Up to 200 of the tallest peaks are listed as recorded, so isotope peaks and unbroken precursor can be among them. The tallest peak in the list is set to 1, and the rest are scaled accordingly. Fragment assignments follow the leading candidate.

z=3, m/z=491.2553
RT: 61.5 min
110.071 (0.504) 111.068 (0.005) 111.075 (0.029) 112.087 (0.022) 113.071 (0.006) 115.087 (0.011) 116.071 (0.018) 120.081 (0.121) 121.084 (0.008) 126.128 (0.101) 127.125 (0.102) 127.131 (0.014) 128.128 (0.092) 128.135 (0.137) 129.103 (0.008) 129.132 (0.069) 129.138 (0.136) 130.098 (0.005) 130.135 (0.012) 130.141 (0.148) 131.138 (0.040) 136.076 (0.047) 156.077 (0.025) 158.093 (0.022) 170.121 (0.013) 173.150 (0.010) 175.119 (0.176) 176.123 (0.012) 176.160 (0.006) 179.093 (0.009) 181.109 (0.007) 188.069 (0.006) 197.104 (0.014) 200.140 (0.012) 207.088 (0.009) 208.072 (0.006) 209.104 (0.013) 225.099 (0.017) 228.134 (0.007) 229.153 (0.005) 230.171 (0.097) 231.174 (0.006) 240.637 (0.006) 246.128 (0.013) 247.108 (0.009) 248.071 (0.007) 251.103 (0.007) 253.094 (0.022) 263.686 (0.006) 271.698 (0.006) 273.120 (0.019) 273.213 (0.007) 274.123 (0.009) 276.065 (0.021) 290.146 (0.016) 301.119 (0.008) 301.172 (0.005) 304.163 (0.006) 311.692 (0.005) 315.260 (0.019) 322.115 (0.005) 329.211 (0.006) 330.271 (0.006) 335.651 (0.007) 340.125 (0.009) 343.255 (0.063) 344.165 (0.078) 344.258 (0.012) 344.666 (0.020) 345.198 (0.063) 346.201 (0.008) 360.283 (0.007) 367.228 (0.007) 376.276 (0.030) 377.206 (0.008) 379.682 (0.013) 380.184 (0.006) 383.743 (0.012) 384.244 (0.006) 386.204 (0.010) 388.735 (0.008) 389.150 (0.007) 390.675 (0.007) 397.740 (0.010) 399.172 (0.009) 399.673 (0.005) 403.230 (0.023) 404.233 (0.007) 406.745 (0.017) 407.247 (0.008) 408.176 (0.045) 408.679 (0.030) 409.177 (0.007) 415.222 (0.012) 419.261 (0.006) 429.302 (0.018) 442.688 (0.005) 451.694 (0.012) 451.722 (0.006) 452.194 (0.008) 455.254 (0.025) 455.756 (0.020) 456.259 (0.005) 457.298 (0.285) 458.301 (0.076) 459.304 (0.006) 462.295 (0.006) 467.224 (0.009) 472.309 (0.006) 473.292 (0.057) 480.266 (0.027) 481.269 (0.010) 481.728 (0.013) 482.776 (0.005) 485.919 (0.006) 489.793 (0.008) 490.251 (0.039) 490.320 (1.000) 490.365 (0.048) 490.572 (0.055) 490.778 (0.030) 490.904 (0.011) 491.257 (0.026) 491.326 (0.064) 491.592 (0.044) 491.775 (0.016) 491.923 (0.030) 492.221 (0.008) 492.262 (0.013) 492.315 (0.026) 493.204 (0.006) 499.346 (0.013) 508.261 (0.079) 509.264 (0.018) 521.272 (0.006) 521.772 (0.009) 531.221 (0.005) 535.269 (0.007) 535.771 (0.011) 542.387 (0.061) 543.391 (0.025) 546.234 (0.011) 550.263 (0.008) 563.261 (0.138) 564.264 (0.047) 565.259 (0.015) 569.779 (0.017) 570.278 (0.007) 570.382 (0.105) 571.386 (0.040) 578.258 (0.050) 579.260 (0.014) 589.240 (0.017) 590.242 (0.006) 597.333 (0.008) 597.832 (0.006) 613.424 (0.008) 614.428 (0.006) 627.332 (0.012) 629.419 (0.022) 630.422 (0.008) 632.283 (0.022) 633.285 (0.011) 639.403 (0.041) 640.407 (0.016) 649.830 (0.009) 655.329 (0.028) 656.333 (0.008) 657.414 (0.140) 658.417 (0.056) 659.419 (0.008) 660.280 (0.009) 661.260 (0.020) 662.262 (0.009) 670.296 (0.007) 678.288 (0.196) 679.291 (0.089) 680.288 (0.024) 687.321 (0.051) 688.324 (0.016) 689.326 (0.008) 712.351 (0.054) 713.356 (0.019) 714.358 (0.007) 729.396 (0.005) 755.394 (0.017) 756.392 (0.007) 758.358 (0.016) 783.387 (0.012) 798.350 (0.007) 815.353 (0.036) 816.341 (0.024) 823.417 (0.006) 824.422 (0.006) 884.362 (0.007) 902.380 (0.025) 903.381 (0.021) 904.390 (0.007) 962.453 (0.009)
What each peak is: 110.071 H immonium, 111.075 H immonium M+1, 112.087 R-NH3 immonium, 126.128 reporter, 127.125 reporter, 127.131 reporter, 128.128 reporter, 128.135 reporter, 129.132 reporter, 129.138 reporter, 130.135 reporter, 130.141 reporter, 131.138 reporter, 158.093 y1-NH3, 175.119 y1, 176.123 y1 M+1, 197.104 internal-SH-CO, 200.140 internal-NI-CO, 207.088 internal-SH-H2O, 225.099 internal-SH, 228.134 internal-NI, 230.171 whole tag, 231.174 whole tag M+1, 246.128 internal-C(cam)L-CO, 248.071 internal-N(deam)C(cam)-CO, 253.094 internal-HN(deam), 273.120 y2-NH3, 274.123 internal-C(cam)L, 276.065 internal-N(deam)C(cam), 290.146 y2, 315.260 a1, 322.115 internal-SHN(deam)-H2O, 340.125 internal-SHN(deam), 343.255 b1, 344.258 b1 M+1, 386.204 y3-NH3, 388.735 b5-H2O²⁺, 389.150 internal-N(deam)C(cam)L, 397.740 b5²⁺, 399.172 y6-H2O²⁺, 399.673 y6-H2O²⁺ M+1, 403.230 y3, 404.233 y3 M+1, 408.176 y6²⁺, 408.679 y6²⁺ M+1, 409.177 y6²⁺ M+2, 429.302 a2, 442.688 y7-H2O²⁺, 451.694 y7²⁺, 452.194 y7²⁺ M+1, 455.254 b6²⁺, 455.756 b6²⁺ M+1, 456.259 b6²⁺ M+2, 457.298 b2, 458.301 b2 M+1, 459.304 b2 M+2, 491.257 precursor³⁺, 491.592 precursor³⁺ M+1, 491.923 precursor³⁺ M+2, 492.262 precursor³⁺ M+3, 535.269 b7²⁺, 542.387 a3, 543.391 a3 M+1, 546.234 y4-NH3, 563.261 y4, 564.264 y4 M+1, 565.259 y9²⁺, 570.382 b3, 571.386 b3 M+1, 629.419 a4, 630.422 a4 M+1, 639.403 b4-H2O, 640.407 b4-H2O M+1, 657.414 b4, 658.417 b4 M+1, 659.419 b4 M+2, 660.280 y5-H2O, 661.260 y5-NH3, 662.262 y5-NH3 M+1, 678.288 y5, 679.291 y5 M+1, 680.288 y5 M+2, 815.353 y6, 884.362 y7-H2O, 902.380 y7, 903.381 y7 M+1, 904.390 y7 M+2
Likeliest peptide: (tmt)-LNISHN(deam)C(cam)LDR
Probability: 99%
Next best: n/a
Elemental formula: C58[13C]4H103N18[15N]O20S
Calculated mass: 1470.7452 Da
Mass error: -0.8 ppm
Matched intensity: 58%
Bonds covered: 9 of 9
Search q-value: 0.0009
Protein match: Acetyl-coenzyme A synthetase (acsA, Q31NI7)
Position in protein: 82-91
Observed mass: 1470.744 Da
Residues the ladder does not order: none

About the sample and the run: Species sampled: Synechococcus elongatus PCC 7942 = FACHB-805. The sample: strain: PCC 7942; time: dawn; extract: soluble supernatant fraction. Peptides were generated by digestion with trypsin. Instrument: Orbitrap Fusion Lumos; fragmentation: HCD.